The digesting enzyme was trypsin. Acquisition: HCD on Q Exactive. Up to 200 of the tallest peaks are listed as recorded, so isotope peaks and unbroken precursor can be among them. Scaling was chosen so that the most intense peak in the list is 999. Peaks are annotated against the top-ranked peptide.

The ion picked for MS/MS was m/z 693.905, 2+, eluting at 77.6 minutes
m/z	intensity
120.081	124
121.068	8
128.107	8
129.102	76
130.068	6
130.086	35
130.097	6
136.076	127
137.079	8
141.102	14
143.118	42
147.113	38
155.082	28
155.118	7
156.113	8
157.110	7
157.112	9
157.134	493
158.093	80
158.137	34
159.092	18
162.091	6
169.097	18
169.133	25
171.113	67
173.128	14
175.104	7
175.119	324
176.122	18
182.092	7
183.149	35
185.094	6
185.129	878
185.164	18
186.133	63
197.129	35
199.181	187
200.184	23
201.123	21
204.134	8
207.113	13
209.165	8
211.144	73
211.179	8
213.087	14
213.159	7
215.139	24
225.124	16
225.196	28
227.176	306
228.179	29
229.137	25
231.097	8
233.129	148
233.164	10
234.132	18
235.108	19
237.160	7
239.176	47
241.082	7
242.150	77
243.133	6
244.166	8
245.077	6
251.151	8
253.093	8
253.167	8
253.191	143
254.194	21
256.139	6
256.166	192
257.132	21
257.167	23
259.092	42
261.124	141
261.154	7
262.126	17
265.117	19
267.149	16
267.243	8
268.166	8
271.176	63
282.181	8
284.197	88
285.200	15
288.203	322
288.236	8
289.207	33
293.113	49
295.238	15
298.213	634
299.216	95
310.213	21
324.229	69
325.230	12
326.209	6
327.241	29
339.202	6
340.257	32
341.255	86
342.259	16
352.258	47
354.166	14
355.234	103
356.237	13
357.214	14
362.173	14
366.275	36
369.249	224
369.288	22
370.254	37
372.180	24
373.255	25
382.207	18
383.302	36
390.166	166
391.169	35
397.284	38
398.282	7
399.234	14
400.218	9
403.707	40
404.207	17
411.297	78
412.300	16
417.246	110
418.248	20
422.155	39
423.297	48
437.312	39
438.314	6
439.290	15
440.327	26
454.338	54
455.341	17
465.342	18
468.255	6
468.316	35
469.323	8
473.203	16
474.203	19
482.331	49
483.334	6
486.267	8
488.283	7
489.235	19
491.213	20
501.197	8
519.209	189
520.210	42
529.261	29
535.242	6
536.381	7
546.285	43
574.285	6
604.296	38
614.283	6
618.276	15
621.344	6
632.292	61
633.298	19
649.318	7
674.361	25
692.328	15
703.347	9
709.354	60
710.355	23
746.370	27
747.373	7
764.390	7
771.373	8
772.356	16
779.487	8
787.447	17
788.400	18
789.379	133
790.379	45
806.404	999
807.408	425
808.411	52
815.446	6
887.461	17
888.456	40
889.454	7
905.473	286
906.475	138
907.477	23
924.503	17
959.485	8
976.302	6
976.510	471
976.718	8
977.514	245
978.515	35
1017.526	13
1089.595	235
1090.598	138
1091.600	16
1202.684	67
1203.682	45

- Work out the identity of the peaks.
  175.12 y1, 288.20 y2, 417.25 y3, 546.29 y4, 709.35 y5, 806.40 y6, 403.71 y6^2, 905.47 y7, 976.51 y8, 1089.60 y9, 1202.68 y10, 185.13 b2, 298.21 b3, 411.30 b4, 482.33 b5, 157.11 y1-H2O, 158.09 y1-NH3, 271.18 y2-NH3, 399.23 y3-H2O, 400.22 y3-NH3, 529.26 y4-NH3, 788.40 y6-H2O, 789.38 y6-NH3, 887.46 y7-H2O, 959.49 y8-NH3, 157.13 a2, 383.30 a4, 454.34 a5, 143.12 internal AV-CO, 169.13 internal VP-CO, 171.11 internal AV, 197.13 internal VP, 199.18 internal LL-CO, 215.14 internal EL-CO, 225.12 internal EL-H2O, 227.18 internal LL, 231.10 internal EE-CO, 233.13 internal PY-CO, 241.08 internal EE-H2O, 243.13 internal EL, 259.09 internal EE, 261.12 internal PY, 265.12 internal YE-CO, 268.17 internal AVP, 284.20 internal LAV, 293.11 internal YE, 340.26 internal LLL, 390.17 internal PYE, 397.28 internal LLAV, 422.16 internal YEE, 489.24 internal VPYE, 519.21 internal PYEE, 535.24 internal YEEL, 632.29 internal PYEEL, 136.08 imm. Y, 137.08 imm. Y isotope, 158.14 a2 isotope, 176.12 y1 isotope, 186.13 b2 isotope, 200.18 internal LL-CO isotope, 228.18 internal LL isotope, 234.13 internal PY-CO isotope, 262.13 internal PY isotope, 285.20 internal LAV isotope, 289.21 y2 isotope, 299.22 b3 isotope, 391.17 internal PYE isotope, 404.21 y6^2 isotope, 412.30 b4 isotope, 418.25 y3 isotope, 455.34 a5 isotope, 483.33 b5 isotope, 520.21 internal PYEE isotope, 633.30 internal PYEEL isotope, 710.36 y5 isotope, 790.38 y6-NH3 isotope, 807.41 y6 isotope, 808.41 y6 2nd isotope, 906.48 y7 isotope, 907.48 y7 2nd isotope, 977.51 y8 isotope, 978.52 y8 2nd isotope, 1090.60 y9 isotope, 1091.60 y9 2nd isotope, 1203.68 y10 isotope

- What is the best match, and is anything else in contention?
  1. ALLLAVPYEELR | 99%

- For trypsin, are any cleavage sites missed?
  None.

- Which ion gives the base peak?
  m/z 806.404 is identified as y6, representing the last 6 residues (PYEELR), charge 1+.

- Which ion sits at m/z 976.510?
  At m/z 976.510 the ion is y8, which denotes the last 8 residues (AVPYEELR), charge 1+.

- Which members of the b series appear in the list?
  b2, b3, b4 and b5.